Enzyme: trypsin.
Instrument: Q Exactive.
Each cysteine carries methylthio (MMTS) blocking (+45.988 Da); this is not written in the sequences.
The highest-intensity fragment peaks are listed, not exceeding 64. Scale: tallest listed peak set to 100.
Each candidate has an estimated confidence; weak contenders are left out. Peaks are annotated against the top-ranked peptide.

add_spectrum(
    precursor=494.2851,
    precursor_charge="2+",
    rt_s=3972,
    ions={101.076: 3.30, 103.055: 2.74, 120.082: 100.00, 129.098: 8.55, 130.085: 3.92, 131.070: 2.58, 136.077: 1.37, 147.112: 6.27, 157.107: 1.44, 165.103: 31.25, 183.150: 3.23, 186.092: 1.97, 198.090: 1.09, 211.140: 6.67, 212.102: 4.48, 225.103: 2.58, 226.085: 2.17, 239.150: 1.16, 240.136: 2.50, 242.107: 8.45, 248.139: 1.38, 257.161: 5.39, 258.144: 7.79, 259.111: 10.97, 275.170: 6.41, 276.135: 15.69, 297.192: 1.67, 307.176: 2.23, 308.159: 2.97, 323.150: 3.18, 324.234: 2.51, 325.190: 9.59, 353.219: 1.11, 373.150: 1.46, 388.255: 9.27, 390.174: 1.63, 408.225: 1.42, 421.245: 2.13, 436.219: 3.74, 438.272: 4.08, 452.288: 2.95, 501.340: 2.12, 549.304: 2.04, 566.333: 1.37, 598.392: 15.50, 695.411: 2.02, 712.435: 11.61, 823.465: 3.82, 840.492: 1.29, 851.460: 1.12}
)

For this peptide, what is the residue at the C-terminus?
K (lysine).

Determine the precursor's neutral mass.
The expression (m/z − 1.00728) × 2 evaluates to 986.556 Da.

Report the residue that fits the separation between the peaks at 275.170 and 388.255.
Gap: 113.085 | Match: leucine or isoleucine (L/I) | Residue mass: 113.084

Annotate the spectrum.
[(147.11, "y1"), (275.17, "y2"), (388.26, "y3"), (501.34, "y4"), (598.39, "y5"), (712.44, "y6"), (840.49, "y7"), (276.14, "b2"), (390.17, "b3"), (130.09, "y1-NH3"), (257.16, "y2-H2O"), (258.14, "y2-NH3"), (695.41, "y6-NH3"), (823.47, "y7-NH3"), (259.11, "b2-NH3"), (373.15, "b3-NH3"), (248.14, "a2"), (212.10, "internal-NP"), (438.27, "internal-NPLL"), (452.29, "internal-PLLQ"), (120.08, "imm(F)")]

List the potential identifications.
FQNPLLQK, 0.99

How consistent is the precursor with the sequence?
Calculation gives m/z 494.2847, hence an error of +0.7 ppm.

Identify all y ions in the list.
y1, y2, y3, y4, y5, y6 and y7.